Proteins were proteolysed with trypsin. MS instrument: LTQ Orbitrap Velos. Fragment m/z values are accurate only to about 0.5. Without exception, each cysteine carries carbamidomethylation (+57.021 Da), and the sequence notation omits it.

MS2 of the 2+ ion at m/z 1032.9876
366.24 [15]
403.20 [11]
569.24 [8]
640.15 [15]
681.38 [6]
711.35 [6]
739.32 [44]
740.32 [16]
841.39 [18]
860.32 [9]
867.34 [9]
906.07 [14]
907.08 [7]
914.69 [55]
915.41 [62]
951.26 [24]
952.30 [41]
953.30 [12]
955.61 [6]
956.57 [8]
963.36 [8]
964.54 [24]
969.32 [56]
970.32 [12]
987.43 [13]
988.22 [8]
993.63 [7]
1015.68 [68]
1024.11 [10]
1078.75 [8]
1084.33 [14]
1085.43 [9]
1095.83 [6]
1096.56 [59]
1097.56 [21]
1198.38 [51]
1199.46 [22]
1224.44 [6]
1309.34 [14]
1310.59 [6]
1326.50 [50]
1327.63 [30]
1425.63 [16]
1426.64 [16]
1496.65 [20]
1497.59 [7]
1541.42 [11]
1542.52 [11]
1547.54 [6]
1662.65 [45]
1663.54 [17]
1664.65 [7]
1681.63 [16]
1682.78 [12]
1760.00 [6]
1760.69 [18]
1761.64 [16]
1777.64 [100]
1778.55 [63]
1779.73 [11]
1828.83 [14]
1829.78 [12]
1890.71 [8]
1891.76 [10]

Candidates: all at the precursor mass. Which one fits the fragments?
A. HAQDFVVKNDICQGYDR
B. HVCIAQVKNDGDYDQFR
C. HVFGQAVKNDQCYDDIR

C

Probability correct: 0.99
Fragment assignments: b3-18 at 366.24, y3 at 403.20, b5 at 569.24, b6 at 640.15, y5 at 681.38, a7 at 711.35, b7 at 739.32, b7 13C at 740.32, y6 or y14^2 at 841.39, b8 at 867.34, y15-18^2 at 906.07, y15^2 at 915.41, y7-18 at 951.26, y7-17 at 952.30, y7-17 13C at 953.30, y16-18^2 at 955.61, b9-18 at 963.36, y16^2 at 964.54, y7 at 969.32, y7 13C at 970.32, parent-18^2 at 1024.11, y8 at 1084.33, y8 13C at 1085.43, b10 at 1096.56, b10 13C at 1097.56, y9 at 1198.38, y9 13C at 1199.46, b11 at 1224.44, y10 at 1326.50, y10 13C at 1327.63, y11 at 1425.63, y11 13C at 1426.64, y12 at 1496.65, y12 13C at 1497.59, b13 at 1547.54, b14 at 1662.65, b14 13C at 1663.54, y14 at 1681.63, y14 13C at 1682.78, b15-17 at 1760.69, b15-17 13C at 1761.64, b15 at 1777.64, b15 13C at 1778.55, y15 at 1828.83, y15 13C at 1829.78, b16 at 1890.71, b16 13C at 1891.76